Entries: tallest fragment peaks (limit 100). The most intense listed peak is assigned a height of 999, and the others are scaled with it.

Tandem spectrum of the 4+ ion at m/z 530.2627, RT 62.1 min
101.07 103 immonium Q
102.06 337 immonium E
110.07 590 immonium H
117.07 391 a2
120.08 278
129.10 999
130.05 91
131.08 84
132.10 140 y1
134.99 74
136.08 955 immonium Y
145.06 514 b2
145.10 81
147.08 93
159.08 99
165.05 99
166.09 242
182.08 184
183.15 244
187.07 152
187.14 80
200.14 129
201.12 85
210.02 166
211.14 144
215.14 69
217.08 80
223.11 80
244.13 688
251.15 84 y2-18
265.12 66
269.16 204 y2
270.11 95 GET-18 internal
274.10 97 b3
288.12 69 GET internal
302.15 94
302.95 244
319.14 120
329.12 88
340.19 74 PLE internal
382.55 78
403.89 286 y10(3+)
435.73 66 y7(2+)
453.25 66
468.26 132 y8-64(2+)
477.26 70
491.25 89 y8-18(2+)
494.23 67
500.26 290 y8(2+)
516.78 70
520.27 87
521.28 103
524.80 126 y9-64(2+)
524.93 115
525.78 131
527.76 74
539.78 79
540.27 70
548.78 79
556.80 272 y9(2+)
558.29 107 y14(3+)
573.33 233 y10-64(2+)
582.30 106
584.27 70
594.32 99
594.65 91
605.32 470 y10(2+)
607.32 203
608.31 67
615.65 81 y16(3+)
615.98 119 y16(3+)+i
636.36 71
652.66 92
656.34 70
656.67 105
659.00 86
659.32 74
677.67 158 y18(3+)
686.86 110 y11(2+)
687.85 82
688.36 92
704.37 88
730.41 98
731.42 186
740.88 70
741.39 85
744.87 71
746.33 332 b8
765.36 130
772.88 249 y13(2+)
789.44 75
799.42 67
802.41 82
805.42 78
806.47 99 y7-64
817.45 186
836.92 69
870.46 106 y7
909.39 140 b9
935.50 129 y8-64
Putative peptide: SGETAKGDYPLEAVRM[+15.9949]QHL 0.99
Modified residues: oxidation on M16 | Precursor error: +0.3 ppm | Intensity explained: 46% | Bonds covered: 12 of 18 | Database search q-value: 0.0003 | Observed mass: 2117.022 Da | Order not shown by the fragments: T4-A5, G7-D8, A13-Q17

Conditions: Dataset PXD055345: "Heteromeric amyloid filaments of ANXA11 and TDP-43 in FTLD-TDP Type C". This one is from Homo sapiens. Recorded for this sample: material: prefrontal cortex, sarkosyl-insoluble filament extract; clinical group: FTLD-TDP type C; extract: sarkosyl-insoluble, chymotrypsin digest; fraction: 3. The proteins had been digested by chymotrypsin. The fragmentation method was HCD, and the measurements were made on Q Exactive Plus.